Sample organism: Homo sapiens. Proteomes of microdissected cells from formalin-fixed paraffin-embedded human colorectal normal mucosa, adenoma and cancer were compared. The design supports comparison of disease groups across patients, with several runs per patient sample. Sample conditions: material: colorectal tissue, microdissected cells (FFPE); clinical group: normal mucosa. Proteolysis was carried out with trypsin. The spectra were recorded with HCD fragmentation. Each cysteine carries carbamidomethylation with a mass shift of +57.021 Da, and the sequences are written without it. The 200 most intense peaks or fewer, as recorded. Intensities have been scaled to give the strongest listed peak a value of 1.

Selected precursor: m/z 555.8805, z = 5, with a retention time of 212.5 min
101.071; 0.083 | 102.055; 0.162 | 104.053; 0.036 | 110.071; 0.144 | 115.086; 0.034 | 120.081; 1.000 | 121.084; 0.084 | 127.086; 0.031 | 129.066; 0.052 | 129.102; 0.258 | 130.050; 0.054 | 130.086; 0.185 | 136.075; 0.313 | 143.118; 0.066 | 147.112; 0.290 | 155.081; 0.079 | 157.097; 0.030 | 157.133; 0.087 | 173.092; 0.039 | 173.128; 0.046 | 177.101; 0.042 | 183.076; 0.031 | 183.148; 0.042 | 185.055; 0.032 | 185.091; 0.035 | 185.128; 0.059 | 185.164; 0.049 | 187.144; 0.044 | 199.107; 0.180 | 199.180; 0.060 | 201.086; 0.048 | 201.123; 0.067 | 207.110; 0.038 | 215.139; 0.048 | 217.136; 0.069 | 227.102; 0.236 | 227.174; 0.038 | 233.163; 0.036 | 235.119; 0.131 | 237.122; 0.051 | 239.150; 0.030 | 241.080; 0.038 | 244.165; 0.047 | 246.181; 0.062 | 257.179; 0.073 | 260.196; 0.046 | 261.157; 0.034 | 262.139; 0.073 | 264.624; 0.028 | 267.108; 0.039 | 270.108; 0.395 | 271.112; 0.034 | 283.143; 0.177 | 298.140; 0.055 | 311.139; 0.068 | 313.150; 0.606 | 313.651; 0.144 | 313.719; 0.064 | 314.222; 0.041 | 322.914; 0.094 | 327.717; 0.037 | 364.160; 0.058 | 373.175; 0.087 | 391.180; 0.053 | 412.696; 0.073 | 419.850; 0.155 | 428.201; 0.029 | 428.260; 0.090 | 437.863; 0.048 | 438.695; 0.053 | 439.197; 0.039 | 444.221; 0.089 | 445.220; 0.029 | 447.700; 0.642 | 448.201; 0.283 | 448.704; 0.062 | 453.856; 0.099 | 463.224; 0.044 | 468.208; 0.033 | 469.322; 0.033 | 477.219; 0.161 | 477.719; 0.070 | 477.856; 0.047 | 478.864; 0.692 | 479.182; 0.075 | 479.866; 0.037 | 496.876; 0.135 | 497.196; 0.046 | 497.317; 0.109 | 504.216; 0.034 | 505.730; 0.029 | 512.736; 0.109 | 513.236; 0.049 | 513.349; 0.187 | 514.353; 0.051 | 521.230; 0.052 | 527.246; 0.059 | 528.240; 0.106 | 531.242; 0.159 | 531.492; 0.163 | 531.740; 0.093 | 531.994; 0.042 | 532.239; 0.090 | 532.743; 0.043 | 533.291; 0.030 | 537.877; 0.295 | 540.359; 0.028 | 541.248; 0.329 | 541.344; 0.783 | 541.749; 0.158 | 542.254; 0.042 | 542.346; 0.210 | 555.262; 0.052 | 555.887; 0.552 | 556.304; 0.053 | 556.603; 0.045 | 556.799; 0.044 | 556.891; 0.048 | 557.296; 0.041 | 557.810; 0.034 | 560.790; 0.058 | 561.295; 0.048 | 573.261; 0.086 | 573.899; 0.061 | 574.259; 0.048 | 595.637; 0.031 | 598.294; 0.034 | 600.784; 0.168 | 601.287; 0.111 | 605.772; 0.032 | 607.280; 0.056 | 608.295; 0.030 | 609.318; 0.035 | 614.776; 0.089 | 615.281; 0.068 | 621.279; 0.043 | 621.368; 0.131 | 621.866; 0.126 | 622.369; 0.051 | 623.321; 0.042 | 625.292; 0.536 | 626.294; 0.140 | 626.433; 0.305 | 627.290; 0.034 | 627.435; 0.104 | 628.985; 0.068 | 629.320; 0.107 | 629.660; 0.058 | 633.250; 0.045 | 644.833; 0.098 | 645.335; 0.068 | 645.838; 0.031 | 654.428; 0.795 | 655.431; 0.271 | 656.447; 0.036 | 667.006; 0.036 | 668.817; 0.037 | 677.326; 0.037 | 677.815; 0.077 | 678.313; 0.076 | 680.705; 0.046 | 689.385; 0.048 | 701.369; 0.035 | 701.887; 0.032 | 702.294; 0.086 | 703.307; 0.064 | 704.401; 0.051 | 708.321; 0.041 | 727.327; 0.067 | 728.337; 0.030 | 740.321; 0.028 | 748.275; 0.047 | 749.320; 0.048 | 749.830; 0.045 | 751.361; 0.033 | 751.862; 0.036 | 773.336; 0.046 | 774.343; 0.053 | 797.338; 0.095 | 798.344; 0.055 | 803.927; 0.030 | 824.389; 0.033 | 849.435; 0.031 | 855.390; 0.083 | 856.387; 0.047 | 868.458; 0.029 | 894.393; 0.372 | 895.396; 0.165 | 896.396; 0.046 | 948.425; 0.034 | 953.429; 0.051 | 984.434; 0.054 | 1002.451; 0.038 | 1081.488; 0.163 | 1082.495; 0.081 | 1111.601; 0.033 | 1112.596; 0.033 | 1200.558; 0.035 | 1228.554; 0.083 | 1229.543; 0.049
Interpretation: VRATLLPEAGRSPEEAGFPGDPHEDK
Reliability: high
Modifications: none
Molecular formula: C120H187N35O41
Calculated mass: 2774.3624 Da
Explained intensity: 50%
Bond coverage: 14 of 25
Protein: Proline-rich protein 15 (PRR15, Q8IV56)
Position in protein: 103-128
Interpreted peaks: 101.071 (int AG-CO); 102.055 (imm E); 110.071 (imm H); 120.081 (b2-NH3++); 127.086 (int PG-CO); 129.066 (int AG); 129.102 (y1-H2O); 130.086 (y1-NH3); 147.112 (y1); 155.081 (int PG); 157.097 (int SP-CO); 173.092 (int AT); 183.076 (int EA-H2O); 185.091 (int SP); 187.144 (int TL-CO); 199.107 (int PE-CO); 199.180 (int LL-CO); 201.086 (int EA); 215.139 (int TL); 227.102 (int PE); 227.174 (int LL); 235.119 (int PH); 239.150 (b2-NH3); 262.139 (y2); 264.624 (y4++); 267.108 (int HE); 270.108 (int PGD); 271.112 (int PGD iso1); 298.140 (int PEA); 313.150 (y5++); 313.651 (y5++ iso1); 327.717 (b6++); 364.160 (int PHE); 391.180 (y3); 428.260 (b4); 438.695 (y8-H2O++); 439.197 (y8-H2O++ iso1); 447.700 (y8++); 448.201 (y8++ iso1); 448.704 (y8++ iso2); 504.216 (int PGDPH); 513.349 (a5); 514.353 (a5 iso1); 521.230 (y9++); 528.240 (y4); 541.344 (b5); 542.346 (b5 iso1); 598.294 (int PEAGRS); 607.280 (y5-H2O); 625.292 (y5); 626.294 (y5 iso1); 626.433 (a6); 627.435 (a6 iso1); 654.428 (b6); 655.431 (b6 iso1); 740.321 (y6); 797.338 (y7); 798.344 (y7 iso1); 803.927 (b15++); 894.393 (y8); 895.396 (y8 iso1); 896.396 (y8 iso2); 948.425 (y18++)